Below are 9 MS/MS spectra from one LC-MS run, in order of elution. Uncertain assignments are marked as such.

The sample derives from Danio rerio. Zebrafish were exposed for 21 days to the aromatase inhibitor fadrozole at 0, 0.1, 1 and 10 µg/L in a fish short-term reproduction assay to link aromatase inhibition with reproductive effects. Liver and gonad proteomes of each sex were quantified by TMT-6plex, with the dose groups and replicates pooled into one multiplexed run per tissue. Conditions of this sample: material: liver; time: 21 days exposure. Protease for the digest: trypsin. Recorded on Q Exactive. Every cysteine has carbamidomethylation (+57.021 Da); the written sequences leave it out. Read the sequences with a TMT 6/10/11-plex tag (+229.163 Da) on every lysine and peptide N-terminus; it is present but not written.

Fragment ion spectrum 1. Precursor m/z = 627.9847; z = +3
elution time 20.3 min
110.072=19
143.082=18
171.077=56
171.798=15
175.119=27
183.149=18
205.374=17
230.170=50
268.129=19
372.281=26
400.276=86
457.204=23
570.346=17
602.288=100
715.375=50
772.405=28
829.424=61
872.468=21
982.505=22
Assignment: GLP[+15.9949]GSDGAP[+15.9949]GPLGAP[+15.9949]GER
Confidence: 35%
Assignments: 143.082 [int(P[+15.9949]G-CO)], 171.077 [int(P[+15.9949]G)], 175.119 [y1], 230.170 [intact tag], 268.129 [int(P[+15.9949]GP)], 372.281 [a2], 400.276 [b2], 457.204 [y4-NH3], 570.346 [b4], 602.288 [y6], 715.375 [y7], 772.405 [b6], 829.424 [b7], 982.505 [y10]

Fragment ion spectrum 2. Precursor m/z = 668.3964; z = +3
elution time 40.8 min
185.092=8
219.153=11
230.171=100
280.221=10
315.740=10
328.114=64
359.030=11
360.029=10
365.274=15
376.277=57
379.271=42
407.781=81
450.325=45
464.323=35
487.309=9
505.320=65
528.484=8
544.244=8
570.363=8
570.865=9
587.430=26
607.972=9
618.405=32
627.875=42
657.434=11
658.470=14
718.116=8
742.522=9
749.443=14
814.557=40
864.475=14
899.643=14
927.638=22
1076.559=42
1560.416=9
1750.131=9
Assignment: KAVGLPDDMIEK
Confidence: 99%
Matched intensity: 79%
Cleavages seen: 10 of 11
Order not shown by the fragments: P6-D7
Assignments: 230.171 [intact tag], 328.114 [int(PDD)], 376.277 [y1], 379.271 [b3^2], 407.781 [b4^2], 464.323 [b5^2], 487.309 [y2-H2O], 505.320 [y2], 570.363 [b7^2], 570.865 [b7^2+i], 587.430 [b1], 618.405 [y3], 627.875 [b8^2], 658.470 [b2], 749.443 [y4], 814.557 [b4], 864.475 [y5], 899.643 [a5], 927.638 [b5], 1076.559 [y7]

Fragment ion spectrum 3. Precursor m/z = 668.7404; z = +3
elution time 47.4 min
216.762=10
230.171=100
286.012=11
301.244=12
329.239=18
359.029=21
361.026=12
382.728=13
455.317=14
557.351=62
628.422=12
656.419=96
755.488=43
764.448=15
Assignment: VVEVVAPPKPDPVVT
Confidence: 85%
Matched intensity: 85%
Cleavages seen: 4 of 14
Order not shown by the fragments: V2-E3, A6-T15
Assignments: 230.171 [intact tag], 301.244 [a1], 329.239 [b1], 455.317 [int(PK)], 557.351 [b3], 628.422 [a4], 656.419 [b4], 755.488 [b5], 764.448 [int(PPKPD)]

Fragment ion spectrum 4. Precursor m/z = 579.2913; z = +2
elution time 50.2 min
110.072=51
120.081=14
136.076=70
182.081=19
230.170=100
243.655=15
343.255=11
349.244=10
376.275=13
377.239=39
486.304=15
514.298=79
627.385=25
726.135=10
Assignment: FHLYEGY
Confidence: 95%
Matched intensity: 90%
Cleavages seen: 4 of 6
Order not shown by the fragments: Y4-G6
Assignments: 110.072 [H immonium], 120.081 [F immonium], 136.076 [Y immonium], 182.081 [y1], 230.170 [intact tag], 349.244 [a1], 377.239 [b1], 486.304 [a2], 514.298 [b2], 627.385 [b3]

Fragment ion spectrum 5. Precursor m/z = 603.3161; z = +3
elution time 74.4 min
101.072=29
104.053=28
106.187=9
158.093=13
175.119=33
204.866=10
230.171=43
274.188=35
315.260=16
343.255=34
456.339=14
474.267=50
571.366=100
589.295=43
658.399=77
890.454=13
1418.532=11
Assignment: IIDSMQSTLDAEVR with an M+1 precursor
Confidence: 95%
Matched intensity: 95%
Cleavages seen: 9 of 13
Order not shown by the fragments: M5-Q6, S7-L9, A11-E12
Assignments: 101.072 [Q immonium], 104.053 [M immonium], 158.093 [y1-NH3], 175.119 [y1], 230.171 [intact tag], 274.188 [y2], 315.260 [a1], 343.255 [b1], 456.339 [b2], 474.267 [y4], 571.366 [b3], 589.295 [y5], 658.399 [b4], 890.454 [y8]

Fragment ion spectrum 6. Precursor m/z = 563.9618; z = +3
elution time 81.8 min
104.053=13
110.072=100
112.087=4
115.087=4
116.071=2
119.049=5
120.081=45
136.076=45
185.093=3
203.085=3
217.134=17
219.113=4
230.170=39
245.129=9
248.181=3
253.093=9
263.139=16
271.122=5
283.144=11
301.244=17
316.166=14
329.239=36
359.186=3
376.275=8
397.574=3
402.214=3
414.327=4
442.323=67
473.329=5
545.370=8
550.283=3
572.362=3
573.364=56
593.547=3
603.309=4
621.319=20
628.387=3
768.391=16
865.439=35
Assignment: VIMHDPFAMRPF
Confidence: 99%
Matched intensity: 81%
Cleavages seen: 8 of 11
Order not shown by the fragments: H4-D5, M9-R10, P11-F12
Assignments: 104.053 [M immonium], 110.072 [H immonium], 112.087 [R-NH3 immonium], 120.081 [F immonium], 203.085 [int(AM)], 219.113 [int(FA)], 230.170 [intact tag], 245.129 [y2-H2O], 253.093 [int(HD)], 263.139 [y2], 301.244 [a1], 316.166 [int(PFA)], 329.239 [b1], 359.186 [int(AMR)], 402.214 [y3-NH3], 414.327 [a2], 442.323 [b2], 545.370 [a3], 550.283 [y4], 573.364 [b3], 603.309 [int(PFAMR)], 621.319 [y5], 768.391 [y6], 865.439 [y7]

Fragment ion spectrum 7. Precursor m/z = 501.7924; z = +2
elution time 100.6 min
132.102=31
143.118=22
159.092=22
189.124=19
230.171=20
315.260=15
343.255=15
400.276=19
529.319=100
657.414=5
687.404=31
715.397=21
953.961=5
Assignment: LGEWVGL
Confidence: 99%
Matched intensity: 90%
Cleavages seen: 6 of 6
Order not shown by the fragments: none
Assignments: 132.102 [y1], 159.092 [W immonium], 189.124 [y2], 230.171 [intact tag], 315.260 [a1], 343.255 [b1], 400.276 [b2], 529.319 [b3], 687.404 [a4], 715.397 [b4]

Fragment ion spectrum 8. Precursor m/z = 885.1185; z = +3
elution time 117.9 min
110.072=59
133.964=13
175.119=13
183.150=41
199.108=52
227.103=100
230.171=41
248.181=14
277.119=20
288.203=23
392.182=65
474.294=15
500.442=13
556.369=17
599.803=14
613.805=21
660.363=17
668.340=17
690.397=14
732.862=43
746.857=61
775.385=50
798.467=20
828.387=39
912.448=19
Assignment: MIADDHSLNHEYLPILGLPEF
Confidence: 90%
Matched intensity: 70%
Cleavages seen: 8 of 20
Order not shown by the fragments: M1-I2, A3-D4, S7-N9, H10-E11, L13-L18, P19-F21
Assignments: 110.072 [H immonium], 199.108 [int(PE-CO)], 227.103 [int(PE)], 230.171 [intact tag], 277.119 [y2-H2O], 392.182 [y3], 474.294 [b2], 613.805 [b9^2], 660.363 [b4], 746.857 [b11^2], 775.385 [b5], 828.387 [b12^2], 912.448 [b6]

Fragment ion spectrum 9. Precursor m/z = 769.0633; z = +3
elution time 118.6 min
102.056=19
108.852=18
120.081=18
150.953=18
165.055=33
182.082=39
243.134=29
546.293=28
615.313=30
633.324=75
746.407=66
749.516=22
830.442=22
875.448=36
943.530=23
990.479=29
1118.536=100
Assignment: MQGSLEDQIIAANPLLEAY
Confidence: 90%
Matched intensity: 74%
Cleavages seen: 7 of 18
Order not shown by the fragments: M1-G3, I9-A18
Assignments: 102.056 [E immonium], 182.082 [y1], 243.134 [int(LE)], 546.293 [b3], 615.313 [b4-H2O], 633.324 [b4], 746.407 [b5], 875.448 [b6], 990.479 [b7], 1118.536 [b8]